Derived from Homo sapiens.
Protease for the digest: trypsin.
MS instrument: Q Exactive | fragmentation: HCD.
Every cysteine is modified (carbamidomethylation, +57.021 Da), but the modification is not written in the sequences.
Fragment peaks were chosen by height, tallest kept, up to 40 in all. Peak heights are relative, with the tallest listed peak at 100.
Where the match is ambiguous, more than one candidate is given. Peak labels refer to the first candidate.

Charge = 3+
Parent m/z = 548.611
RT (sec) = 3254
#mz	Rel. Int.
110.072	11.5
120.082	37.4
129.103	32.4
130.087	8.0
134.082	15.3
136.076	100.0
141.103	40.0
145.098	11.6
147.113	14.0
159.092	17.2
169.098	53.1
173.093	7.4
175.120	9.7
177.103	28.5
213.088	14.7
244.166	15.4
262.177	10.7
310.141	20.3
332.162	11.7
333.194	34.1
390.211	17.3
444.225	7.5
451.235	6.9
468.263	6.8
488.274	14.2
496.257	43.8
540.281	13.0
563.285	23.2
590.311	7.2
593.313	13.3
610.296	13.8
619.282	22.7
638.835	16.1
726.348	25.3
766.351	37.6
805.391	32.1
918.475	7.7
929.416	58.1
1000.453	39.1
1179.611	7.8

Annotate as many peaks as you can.
immonium F = 120.082, y(1)-H2O = 129.103, y(1)-NH3 = 130.087, immonium Y = 136.076, y(1) = 147.113, immonium W = 159.092, b(2)-NH3 = 169.098, internal-PD = 213.088, internal-PPD = 310.141, b(3) = 333.194, y(3)-H2O = 444.225, a(4) = 468.263, b(4) = 496.257, y(4) = 563.285, b(5) = 593.313, y(5) = 726.348, b(7) = 805.391, b(8) = 918.475

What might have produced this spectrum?
KGFYPPDIYTEWK, confident, 99%

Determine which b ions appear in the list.
b3, b4, b5, b7 and b8.

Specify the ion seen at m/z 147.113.
m/z 147.113 = y(1); the last residue (K), charge 1+.